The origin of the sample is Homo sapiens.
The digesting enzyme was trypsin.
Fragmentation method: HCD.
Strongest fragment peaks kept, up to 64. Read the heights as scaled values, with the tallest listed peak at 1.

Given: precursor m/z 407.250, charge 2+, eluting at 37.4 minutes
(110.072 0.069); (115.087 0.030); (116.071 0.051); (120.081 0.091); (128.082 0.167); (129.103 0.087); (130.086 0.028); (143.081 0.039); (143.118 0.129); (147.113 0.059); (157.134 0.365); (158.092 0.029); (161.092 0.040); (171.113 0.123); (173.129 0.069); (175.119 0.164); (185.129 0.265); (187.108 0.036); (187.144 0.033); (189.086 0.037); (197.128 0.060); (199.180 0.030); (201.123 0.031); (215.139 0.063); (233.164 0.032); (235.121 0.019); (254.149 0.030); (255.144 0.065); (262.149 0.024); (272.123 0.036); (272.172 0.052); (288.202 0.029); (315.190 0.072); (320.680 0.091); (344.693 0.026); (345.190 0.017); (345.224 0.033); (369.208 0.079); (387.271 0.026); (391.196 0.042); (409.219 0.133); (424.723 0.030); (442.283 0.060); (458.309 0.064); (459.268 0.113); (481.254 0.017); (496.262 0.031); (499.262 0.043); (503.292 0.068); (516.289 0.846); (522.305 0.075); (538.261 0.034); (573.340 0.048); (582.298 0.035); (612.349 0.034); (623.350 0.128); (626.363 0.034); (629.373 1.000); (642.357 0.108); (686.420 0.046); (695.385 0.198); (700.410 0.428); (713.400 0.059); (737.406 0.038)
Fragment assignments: 143.118 -> internal-LG-CO, 157.134 -> a2, 158.092 -> y1-NH3, 171.113 -> internal-LG, 175.119 -> y1, 185.129 -> b2, 288.202 -> y2, 315.190 -> y6++, 345.224 -> y3, 459.268 -> y4, 499.262 -> y5-NH3, 516.289 -> y5, 612.349 -> y6-NH3, 629.373 -> y6, 700.410 -> y7
Peptide matches:
#1 LALGNGLR (favoured)
#2 LAIGNGIR (outside chance)
These differ only by I and L, which have the same mass.
Observed mass: 812.485 Da